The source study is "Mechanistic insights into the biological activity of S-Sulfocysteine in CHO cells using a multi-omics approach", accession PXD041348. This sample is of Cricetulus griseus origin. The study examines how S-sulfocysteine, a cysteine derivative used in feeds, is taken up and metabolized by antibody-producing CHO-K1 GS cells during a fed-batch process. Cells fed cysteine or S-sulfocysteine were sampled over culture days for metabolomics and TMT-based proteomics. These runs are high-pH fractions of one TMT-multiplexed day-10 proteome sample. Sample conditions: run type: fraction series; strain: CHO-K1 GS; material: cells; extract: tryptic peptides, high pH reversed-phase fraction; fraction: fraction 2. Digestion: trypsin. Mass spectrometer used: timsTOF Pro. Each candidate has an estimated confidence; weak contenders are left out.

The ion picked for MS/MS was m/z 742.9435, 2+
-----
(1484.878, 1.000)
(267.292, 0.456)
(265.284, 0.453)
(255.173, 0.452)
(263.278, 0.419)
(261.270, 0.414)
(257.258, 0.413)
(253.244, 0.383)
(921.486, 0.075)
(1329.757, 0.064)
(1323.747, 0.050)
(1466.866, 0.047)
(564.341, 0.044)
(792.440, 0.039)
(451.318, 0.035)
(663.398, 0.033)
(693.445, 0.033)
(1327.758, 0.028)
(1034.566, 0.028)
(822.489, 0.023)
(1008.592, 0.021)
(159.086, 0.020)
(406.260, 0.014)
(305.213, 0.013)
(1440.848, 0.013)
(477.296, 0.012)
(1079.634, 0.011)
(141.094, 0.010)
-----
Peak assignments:
mz,ion
451.318,y1 +K[TMTpro]
693.445,y3 +EI
822.489,y4 +E
1008.592,y6 +SV
1079.634,y7 +A
406.260,b1 +[TMTpro]-T
477.296,b2 +A
663.398,b4 +SV
792.440,b5 +E
921.486,b6 +E
1034.566,b7 +I
1484.878,p
305.213,intact tag
Candidate: [TMTpro]-TASVEEIK[TMTpro] (90%)
PTMs: a TMTpro tag on the N-terminus and a TMTpro tag on K8; Formula: C53[13C]14H115N11[15N]4O21; Mass error: -1.2 ppm; Bonds covered: 6 of 7; Residues the ladder does not order: S3-V4